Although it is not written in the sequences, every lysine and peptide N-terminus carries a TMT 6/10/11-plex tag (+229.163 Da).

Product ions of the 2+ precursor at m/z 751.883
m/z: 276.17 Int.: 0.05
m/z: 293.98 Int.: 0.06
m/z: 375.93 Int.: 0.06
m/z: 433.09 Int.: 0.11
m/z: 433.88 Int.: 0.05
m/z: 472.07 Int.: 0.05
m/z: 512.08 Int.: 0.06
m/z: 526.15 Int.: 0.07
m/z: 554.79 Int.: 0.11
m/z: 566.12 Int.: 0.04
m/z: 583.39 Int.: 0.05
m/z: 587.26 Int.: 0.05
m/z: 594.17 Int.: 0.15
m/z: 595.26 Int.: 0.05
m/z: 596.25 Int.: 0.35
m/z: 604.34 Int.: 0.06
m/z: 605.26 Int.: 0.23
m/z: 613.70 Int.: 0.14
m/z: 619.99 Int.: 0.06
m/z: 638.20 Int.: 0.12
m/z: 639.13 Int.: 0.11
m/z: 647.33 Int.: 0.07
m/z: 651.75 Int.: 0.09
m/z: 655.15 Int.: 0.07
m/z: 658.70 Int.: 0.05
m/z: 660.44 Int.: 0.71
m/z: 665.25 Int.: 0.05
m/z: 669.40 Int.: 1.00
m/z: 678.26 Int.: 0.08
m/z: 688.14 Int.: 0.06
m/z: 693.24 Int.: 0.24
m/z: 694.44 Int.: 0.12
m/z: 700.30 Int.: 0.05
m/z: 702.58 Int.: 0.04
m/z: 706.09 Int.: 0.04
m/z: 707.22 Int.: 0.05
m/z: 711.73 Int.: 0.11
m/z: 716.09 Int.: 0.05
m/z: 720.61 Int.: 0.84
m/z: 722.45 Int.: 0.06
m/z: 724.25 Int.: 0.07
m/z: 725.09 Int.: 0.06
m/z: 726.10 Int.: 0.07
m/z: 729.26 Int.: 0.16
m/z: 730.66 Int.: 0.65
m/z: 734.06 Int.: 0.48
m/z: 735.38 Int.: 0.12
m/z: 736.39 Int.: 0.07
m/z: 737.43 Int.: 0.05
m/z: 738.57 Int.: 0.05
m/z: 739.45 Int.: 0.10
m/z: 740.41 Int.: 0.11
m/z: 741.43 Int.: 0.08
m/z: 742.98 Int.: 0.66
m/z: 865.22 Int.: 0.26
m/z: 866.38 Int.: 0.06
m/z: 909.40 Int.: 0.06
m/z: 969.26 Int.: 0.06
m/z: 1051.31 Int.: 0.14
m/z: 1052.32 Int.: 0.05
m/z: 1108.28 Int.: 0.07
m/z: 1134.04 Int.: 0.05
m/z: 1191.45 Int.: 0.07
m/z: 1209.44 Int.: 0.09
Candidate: LNHVGDWGTQF
How sure: 99%
Lower-ranked matches: none
Modified residues: only the fixed ones
Elemental formula: C66[13C]4H100N17[15N]O19
Calculated mass: 1501.7517 Da
Share of listed intensity explained: 38%
Protein match: Arginine--tRNA ligase, cytoplasmic (RARS1, P54136)
Residues: 235-245
Organism: Homo sapiens
Peptide ends: one end was not made by the enzyme
Order taken from the database: L1-H3, G5-D6
Fragment ions: y2 (293.98) | y5 (638.20) | y8 (909.40) | b3 (594.17) | b4 (693.24) | b6 (865.22) | b6 2+ (433.09) | b7 (1051.31) | b8 (1108.28) | b8 2+ (554.79) | b9 (1209.44) | b9 2+ (605.26) | b10 2+ (669.40) | b9-H2O (1191.45) | a3 (566.12) | a4 (665.25) | precursor-H2O 2+ (742.98) | b3 isotope (595.26) | b6 isotope (866.38) | b7 isotope (1052.32)

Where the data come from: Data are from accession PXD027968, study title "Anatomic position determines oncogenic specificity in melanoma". The material is from Homo sapiens. Conditions of this sample: strain: WM3918; material: melanoma cells; genotype: CRKL overexpression; extract: anti-V5 immunoprecipitation; multiplexed groups: V5-tagged CRKL bait (6 replicates) and untagged CRKL control (5 replicates). Proteolysis was carried out with trypsin. Spectra were acquired by CID fragmentation; the instrument was Orbitrap Fusion Lumos. The fragment scans are low resolution (about ±0.5 m/z).